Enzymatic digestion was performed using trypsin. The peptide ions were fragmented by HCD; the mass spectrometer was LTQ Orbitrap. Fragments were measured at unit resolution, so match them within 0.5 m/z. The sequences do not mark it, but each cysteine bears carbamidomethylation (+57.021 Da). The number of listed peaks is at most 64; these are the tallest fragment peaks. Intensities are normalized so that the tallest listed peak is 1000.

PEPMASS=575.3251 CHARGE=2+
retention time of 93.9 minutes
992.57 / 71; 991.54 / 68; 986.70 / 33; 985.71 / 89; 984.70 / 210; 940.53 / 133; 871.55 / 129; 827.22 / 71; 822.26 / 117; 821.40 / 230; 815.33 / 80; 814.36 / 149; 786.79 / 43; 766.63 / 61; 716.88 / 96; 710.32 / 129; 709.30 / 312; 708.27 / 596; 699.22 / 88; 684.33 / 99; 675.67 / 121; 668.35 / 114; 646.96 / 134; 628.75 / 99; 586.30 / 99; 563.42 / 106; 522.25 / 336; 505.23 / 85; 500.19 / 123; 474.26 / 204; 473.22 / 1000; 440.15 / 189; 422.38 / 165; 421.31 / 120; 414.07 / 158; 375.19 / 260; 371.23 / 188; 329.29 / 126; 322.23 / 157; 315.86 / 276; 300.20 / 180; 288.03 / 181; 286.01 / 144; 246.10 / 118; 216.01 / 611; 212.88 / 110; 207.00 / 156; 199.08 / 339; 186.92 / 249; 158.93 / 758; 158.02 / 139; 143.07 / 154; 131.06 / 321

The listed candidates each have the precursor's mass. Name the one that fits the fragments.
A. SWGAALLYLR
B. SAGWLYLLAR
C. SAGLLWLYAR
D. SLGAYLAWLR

The answer is C. b and y ions matched: 5 for A, 5 for B, 9 for C and 4 for D.

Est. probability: 99%
What each peak is: [(131.06, "a2"), (158.02, "y1-NH3"), (216.01, "b3"), (246.10, "y2"), (505.23, "y4-NH3"), (522.25, "y4"), (708.27, "y5"), (709.30, "y5 M+1"), (821.40, "y6"), (822.26, "y6 M+1"), (991.54, "y8")]